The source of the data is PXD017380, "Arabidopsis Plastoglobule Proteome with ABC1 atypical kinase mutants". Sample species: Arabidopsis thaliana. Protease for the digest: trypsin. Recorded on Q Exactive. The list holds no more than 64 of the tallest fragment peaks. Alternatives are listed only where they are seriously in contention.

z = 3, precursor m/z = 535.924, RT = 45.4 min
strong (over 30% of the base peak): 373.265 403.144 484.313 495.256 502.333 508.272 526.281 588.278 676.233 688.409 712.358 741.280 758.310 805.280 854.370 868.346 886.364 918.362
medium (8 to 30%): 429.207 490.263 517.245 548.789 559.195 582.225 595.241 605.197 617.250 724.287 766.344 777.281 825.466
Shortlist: unknown
Measured neutral mass: 1604.750 Da